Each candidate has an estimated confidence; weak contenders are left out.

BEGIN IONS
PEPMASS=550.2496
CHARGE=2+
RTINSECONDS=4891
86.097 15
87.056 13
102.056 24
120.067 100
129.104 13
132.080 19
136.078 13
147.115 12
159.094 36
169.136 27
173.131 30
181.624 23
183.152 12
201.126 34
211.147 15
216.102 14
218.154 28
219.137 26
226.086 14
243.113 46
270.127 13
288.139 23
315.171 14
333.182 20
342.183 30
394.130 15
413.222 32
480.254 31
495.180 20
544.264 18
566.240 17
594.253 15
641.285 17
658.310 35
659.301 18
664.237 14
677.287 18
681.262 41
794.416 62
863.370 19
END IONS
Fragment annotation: 120.07 is y1, 219.14 is y2, 288.14 is b2, 681.26 is b5, 102.06 is y1-H2O, 201.13 is y2-H2O, 270.13 is b2-H2O, 863.37 is b7-H2O, 136.08 is imm Y, 159.09 is imm W
Possible sequences:
1) WTYDDVTVT (prob. 0.98)
PTMs: none
Molecular formula: C50H70N10O18
Intensity explained: 33%
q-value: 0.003
Source protein: Small ribosomal subunit protein uS7y (RPS5B, P51427)
Position in protein: 25-33
Species: Arabidopsis thaliana
Measured neutral mass: 1098.485 Da
Specificity: one end was not made by the enzyme
Residues whose order the peaks leave open: W1-T2, Y3-D5, V6-T7

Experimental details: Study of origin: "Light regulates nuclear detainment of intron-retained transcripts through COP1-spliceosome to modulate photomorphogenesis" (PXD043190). Source species: Arabidopsis thaliana. Sample details: genotype: DCS2 overexpression (YFP tag); treatment: immunoprecipitation bait DCS2 (YFP tag). Enzyme used for proteolysis: trypsin. Spectra were acquired by HCD fragmentation; the instrument was Orbitrap Fusion.